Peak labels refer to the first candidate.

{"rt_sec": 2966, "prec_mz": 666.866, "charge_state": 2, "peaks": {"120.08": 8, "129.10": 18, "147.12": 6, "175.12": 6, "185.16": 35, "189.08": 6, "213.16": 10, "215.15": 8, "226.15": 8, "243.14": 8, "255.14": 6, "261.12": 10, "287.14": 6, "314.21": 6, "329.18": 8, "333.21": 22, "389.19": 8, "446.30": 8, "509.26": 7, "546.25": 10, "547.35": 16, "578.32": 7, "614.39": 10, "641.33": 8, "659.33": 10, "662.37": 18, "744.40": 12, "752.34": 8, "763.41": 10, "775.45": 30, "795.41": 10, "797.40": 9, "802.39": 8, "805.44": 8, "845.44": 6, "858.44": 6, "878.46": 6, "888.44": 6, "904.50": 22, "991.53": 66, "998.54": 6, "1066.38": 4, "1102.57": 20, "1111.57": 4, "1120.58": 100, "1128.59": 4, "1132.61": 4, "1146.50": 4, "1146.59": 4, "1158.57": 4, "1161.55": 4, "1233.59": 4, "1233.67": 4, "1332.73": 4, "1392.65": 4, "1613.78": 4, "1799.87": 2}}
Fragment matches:
| m/z | ion |
|---|---|
| 333.21 | y3 |
| 446.30 | y4 |
| 547.35 | y5 |
| 662.37 | y6 |
| 775.45 | y7 |
| 904.50 | y8 |
| 991.53 | y9 |
| 1120.58 | y10 |
| 1233.67 | y11 |
| 213.16 | b2 |
| 1102.57 | y10-H2O |
| 314.21 | a3 |
| 1332.73 | prec |
| 243.14 | int LE |
Likeliest peptide: VLESELDTLSVK (almost certain)
Modified residues: none | Theoretical neutral mass: 1331.7184 Da | Intensity explained: 51% | Cleavages seen: 9 of 11 | Neutral mass: 1331.717 Da | Order not shown by the fragments: S10-K12

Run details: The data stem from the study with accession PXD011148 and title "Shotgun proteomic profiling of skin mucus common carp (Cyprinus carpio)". Sample origin: Cyprinus carpio. The sample: material: skin mucus; treatment: non-exposed control; group: non-exposed control. enzyme=trypsin. Measured on TripleTOF 5600.